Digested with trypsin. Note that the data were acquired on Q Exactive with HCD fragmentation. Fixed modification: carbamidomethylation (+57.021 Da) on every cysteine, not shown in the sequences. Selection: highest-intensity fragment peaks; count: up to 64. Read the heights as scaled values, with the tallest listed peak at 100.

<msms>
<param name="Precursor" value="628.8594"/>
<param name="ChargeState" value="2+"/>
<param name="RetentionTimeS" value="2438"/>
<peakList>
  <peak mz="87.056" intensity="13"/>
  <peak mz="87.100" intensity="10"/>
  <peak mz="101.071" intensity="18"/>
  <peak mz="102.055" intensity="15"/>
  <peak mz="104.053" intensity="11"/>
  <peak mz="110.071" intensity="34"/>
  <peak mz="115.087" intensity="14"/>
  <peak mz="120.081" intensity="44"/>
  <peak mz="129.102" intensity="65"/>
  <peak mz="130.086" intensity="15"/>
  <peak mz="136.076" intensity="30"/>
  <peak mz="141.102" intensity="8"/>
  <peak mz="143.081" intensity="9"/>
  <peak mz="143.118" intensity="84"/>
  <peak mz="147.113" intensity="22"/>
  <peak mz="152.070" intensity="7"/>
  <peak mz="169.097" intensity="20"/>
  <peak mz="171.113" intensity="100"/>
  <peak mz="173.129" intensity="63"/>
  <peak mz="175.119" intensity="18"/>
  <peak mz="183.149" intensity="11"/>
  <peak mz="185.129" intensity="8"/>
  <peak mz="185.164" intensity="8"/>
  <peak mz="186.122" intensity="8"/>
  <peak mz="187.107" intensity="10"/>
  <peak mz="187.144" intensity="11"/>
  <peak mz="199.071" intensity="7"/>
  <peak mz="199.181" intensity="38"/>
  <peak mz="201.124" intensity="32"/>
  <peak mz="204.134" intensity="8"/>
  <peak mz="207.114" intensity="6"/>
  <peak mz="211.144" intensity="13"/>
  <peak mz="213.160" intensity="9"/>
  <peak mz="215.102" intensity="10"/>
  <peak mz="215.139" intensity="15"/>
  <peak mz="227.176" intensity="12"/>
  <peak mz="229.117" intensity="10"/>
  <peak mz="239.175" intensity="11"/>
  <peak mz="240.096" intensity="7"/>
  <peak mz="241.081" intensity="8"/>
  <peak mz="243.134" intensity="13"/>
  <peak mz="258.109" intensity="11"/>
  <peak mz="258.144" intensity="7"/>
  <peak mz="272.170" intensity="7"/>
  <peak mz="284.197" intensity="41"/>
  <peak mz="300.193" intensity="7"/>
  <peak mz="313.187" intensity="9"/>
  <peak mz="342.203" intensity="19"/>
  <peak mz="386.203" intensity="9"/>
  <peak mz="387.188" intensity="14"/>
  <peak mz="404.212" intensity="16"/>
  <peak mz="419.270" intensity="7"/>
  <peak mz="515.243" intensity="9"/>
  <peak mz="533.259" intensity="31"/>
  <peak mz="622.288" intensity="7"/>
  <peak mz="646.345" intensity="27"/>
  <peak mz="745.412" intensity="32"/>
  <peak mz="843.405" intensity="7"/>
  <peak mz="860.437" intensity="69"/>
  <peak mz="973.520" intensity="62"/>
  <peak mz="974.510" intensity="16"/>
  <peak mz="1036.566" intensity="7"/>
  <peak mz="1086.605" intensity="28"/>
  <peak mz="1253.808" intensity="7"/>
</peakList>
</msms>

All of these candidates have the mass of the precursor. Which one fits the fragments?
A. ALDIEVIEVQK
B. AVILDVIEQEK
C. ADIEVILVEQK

Best fit: B

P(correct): 99%
Ions assigned: y1 147.113, y3 404.212, y4 533.259, y5 646.345, y6 745.412, y7 860.437, y8 973.520, y9 1086.605, b2 171.113, b3 284.197, y1-H2O 129.102, y1-NH3 130.086, y2-H2O 258.144, y3-H2O 386.203, y3-NH3 387.188, y4-H2O 515.243, y7-NH3 843.405, a2 143.118, internal VI-CO 185.164, internal DV-CO 187.107, internal IL-CO 199.181, internal LD-CO 201.124, internal VI 213.160, internal DV 215.102, internal IE-CO 215.139, internal IL 227.176, internal LD 229.117, internal EQ-H2O 240.096, internal IE 243.134, internal EQ 258.109, internal ILD 342.203, Q immonium 101.071, E immonium 102.055